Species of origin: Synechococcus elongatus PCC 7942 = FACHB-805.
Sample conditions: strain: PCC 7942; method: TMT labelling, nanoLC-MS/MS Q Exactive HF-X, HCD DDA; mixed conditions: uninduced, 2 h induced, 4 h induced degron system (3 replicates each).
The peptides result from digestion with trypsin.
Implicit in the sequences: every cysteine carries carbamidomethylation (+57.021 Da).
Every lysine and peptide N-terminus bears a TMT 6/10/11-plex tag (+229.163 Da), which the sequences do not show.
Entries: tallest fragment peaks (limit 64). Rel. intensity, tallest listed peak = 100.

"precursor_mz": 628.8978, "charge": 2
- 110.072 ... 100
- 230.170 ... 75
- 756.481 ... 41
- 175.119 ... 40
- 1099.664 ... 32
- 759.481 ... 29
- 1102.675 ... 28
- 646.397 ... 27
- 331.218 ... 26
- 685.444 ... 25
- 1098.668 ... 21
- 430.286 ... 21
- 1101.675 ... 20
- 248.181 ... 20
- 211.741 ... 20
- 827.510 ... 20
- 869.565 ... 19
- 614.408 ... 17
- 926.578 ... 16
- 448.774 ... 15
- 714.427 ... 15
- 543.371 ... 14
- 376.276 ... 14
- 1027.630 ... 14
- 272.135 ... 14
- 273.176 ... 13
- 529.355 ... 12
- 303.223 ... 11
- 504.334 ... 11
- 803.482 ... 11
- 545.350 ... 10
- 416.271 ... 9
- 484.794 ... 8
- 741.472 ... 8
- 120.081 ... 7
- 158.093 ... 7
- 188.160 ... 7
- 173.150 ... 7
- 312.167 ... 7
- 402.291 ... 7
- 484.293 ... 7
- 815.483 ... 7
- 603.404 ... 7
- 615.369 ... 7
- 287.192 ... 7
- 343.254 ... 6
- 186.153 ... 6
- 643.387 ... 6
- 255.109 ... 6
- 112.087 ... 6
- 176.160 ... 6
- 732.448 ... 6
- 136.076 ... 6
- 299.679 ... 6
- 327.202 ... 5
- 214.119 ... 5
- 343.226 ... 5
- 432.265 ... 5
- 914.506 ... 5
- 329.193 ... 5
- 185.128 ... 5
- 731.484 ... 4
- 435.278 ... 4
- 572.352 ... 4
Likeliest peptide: TVIAAALVNR
Confidence: 0.99
Alternative assignments: -
Mods: only the fixed ones; Chemical formula: C53[13C]4H102N15[15N]O15; Precursor error: -0.4 ppm; Matched intensity: 42%; Cleavages seen: 8 of 9; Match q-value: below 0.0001; From protein: Probable 2-phosphosulfolactate phosphatase (comB, Q31K00); Residues: 127-136; Taxon: Synechococcus elongatus
Assignments:
175.119 → y1 +R
572.352 → y5
643.387 → y6 +A
714.427 → y7 +A
827.510 → y8 +I
926.578 → y9 +V
331.218 → b1 +T
430.286 → b2 +V
543.371 → b3 +I
614.408 → b4 +A
685.444 → b5 +A
756.481 → b6 +A
869.565 → b7 +L
158.093 → y1-NH3
272.135 → y2-NH3
484.293 → y4-NH3
303.223 → a1
402.291 → a2
214.119 → int(AAA)
327.202 → int(LVN)
112.087 → imm. R-NH3
230.170 → intact tag
Probable co-eluting peptide: TTLTLHAIAEVQK/3 at m/z 628.38, with y1 376.276, b2 432.265, y2 504.334, b3 545.350, y3 603.404, b4 646.397, y4 732.448, b5 759.481, y5 803.482